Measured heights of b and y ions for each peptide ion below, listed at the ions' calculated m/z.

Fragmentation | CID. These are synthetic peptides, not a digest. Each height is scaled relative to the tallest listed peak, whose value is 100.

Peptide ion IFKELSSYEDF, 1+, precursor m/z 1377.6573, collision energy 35
(518.297,25) b4
(573.219,4) y4
(631.381,58) b5
(660.251,2) y5
(718.413,45) b6
(747.283,14) y6
(805.445,41) b7
(860.367,18) y7
(968.509,74) b8
(989.410,6) y8
(1097.551,70) b9
(1117.505,42) y9
(1212.578,100) b10
(1264.573,7) y10

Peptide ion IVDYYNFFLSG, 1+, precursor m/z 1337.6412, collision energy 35
(570.292,2) y5
(654.313,2) b5
(684.335,6) y6
(768.356,7) b6
(847.398,5) y7
(915.425,28) b7
(1010.462,3) y8
(1062.493,62) b8
(1125.489,2) y9
(1175.577,100) b9
(1262.609,62) b10

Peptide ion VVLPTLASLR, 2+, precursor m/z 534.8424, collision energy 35
(199.144,28) b2
(312.228,28) b3
(375.235,4) y3
(379.232,21) y7²⁺
(435.774,65) y8²⁺
(446.272,6) y4
(559.356,2) y5
(623.413,4) b6
(660.404,2) y6
(694.450,3) b7
(757.457,100) y7
(870.541,42) y8

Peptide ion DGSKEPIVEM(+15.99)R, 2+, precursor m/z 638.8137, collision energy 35
(259.116,1) b5²⁺
(260.088,1) b3
(322.154,9) y2
(388.183,8) b4
(451.197,5) y3
(509.273,8) y8²⁺
(517.225,37) b5
(550.265,7) y4
(551.758,2) b10²⁺
(552.790,7) y9²⁺
(581.300,85) y10²⁺
(614.278,3) b6
(663.349,2) y5
(727.362,4) b7
(760.402,100) y6
(826.430,7) b8
(889.445,35) y7
(955.473,11) b9
(1017.540,1) y8
(1102.509,2) b10

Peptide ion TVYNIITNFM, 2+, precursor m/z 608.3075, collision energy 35
(201.123,2) b2
(297.127,7) y2
(364.187,2) b3
(411.170,5) y3
(478.230,3) b4
(512.217,100) y4
(591.314,59) b5
(625.301,38) y5
(704.398,81) b6
(738.385,6) y6
(805.445,4) b7
(852.428,2) y7
(919.488,6) b8
(1015.492,3) y8
(1066.557,14) b9

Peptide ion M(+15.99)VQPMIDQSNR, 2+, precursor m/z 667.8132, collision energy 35
(247.111,10) b2
(289.162,2) y2
(375.170,29) b3
(376.194,11) y3
(432.206,1) y7²⁺
(472.222,1) b4
(480.732,4) y8²⁺
(504.252,8) y4
(544.761,11) y9²⁺
(594.296,7) y10²⁺
(603.263,13) b5
(619.279,26) y5
(716.347,14) b6
(732.363,7) y6
(831.374,4) b7
(863.404,4) y7
(959.432,4) b8
(960.457,100) y8
(1046.464,3) b9
(1088.515,16) y9
(1160.507,2) b10
(1187.584,3) y10

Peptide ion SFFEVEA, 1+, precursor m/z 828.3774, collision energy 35
(318.166,3) y3
(382.176,6) b3
(447.209,3) y4
(511.219,30) b4
(594.277,11) y5
(610.287,88) b5
(739.330,100) b6

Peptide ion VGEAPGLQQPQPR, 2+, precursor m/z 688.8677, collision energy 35
(272.172,8) y2
(286.140,2) b3
(357.177,9) b4
(462.257,1) y8²⁺
(497.283,33) y4
(511.251,100) b6
(546.301,27) y10²⁺
(610.823,2) y11²⁺
(624.335,8) b7
(625.342,18) y5
(639.333,3) y12²⁺
(752.394,9) b8
(753.400,18) y6
(866.484,3) y7
(880.452,18) b9
(923.506,5) y8
(977.505,4) b10
(1020.559,52) y9
(1091.596,2) y10
(1105.564,9) b11

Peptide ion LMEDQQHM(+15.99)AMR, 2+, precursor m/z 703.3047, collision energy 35
(245.132,17) b2
(306.159,17) y2
(374.174,8) b3
(377.197,50) y3
(489.201,25) b4
(516.721,67) y8²⁺
(524.232,42) y4
(581.242,100) y9²⁺
(646.763,75) y10²⁺
(661.291,92) y5
(745.319,25) b6
(789.349,50) y6
(882.377,50) b7
(917.408,50) y7
(1029.413,33) b8
(1032.435,33) y8
(1100.450,17) b9
(1161.478,25) y9
(1231.490,33) b10

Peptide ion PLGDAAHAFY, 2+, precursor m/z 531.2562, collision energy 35
(182.081,5) y1
(211.144,15) b2
(268.166,2) b3
(329.150,21) y2
(331.666,21) b7²⁺
(340.164,1) y6²⁺
(367.185,57) b8²⁺
(383.193,16) b4
(397.677,1) y7²⁺
(400.187,10) y3
(440.719,100) b9²⁺
(454.230,4) b5
(482.730,10) y9²⁺
(525.267,2) b6
(537.246,2) y4
(608.283,6) y5
(662.326,19) b7
(679.320,12) y6
(733.363,38) b8
(794.347,4) y7
(851.368,77) y8
(880.431,15) b9
(964.452,12) y9

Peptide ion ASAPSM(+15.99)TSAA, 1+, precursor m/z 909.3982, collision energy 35
(496.207,3) y5
(561.234,4) b6
(662.281,20) b7
(680.292,100) y7
(749.313,7) b8
(751.329,32) y8
(820.351,21) b9
(838.361,2) y9

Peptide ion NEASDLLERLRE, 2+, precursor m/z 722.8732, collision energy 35
(244.093,5) b2
(304.162,2) y2
(315.130,4) b3
(402.162,1) b4
(408.240,2) y6²⁺
(417.246,5) y3
(464.782,100) y7²⁺
(514.754,2) b9²⁺
(517.189,4) b5
(522.296,5) y8²⁺
(565.812,4) y9²⁺
(571.296,2) b10²⁺
(573.347,13) y4
(601.330,63) y10²⁺
(630.273,3) b6
(649.347,22) b11²⁺
(665.852,5) y11²⁺
(702.389,4) y5
(743.357,1) b7
(815.473,1) y6
(872.400,3) b8
(928.557,7) y7
(1028.501,6) b9
(1130.616,1) y9
(1141.585,4) b10
(1201.654,1) y10

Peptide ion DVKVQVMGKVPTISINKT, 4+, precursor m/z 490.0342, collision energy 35
(215.103,10) b2
(238.147,2) y4²⁺
(248.160,1) y2
(281.663,31) y5²⁺
(285.666,6) b5²⁺
(329.188,3) b9³⁺
(335.200,11) b6²⁺
(338.205,13) y6²⁺
(343.198,4) b3
(362.203,25) y3
(367.561,1) y10³⁺
(386.568,3) y11³⁺
(388.729,3) y7²⁺
(394.562,4) b11³⁺
(400.720,12) b7²⁺
(428.244,14) b12³⁺
(429.231,4) b8²⁺
(430.248,19) y12³⁺
(437.256,5) y8²⁺
(442.266,11) b4
(463.271,8) y13³⁺
(465.939,10) b13³⁺
(475.287,47) y4
(494.950,2) b14³⁺
(532.644,2) b15³⁺
(538.980,2) y15³⁺
(542.813,5) b10²⁺
(550.837,2) y10²⁺
(562.320,73) y5
(570.325,50) b5
(579.348,28) y11²⁺
(581.678,81) y16³⁺
(591.339,7) b11²⁺
(613.357,22) b17³⁺
(641.863,100) b12²⁺
(644.868,46) y12²⁺
(669.393,28) b6
(675.404,17) y6
(694.403,10) y13²⁺
(698.405,62) b13²⁺
(741.921,10) b14²⁺
(798.463,2) b15²⁺
(800.433,1) b7
(855.485,3) b16²⁺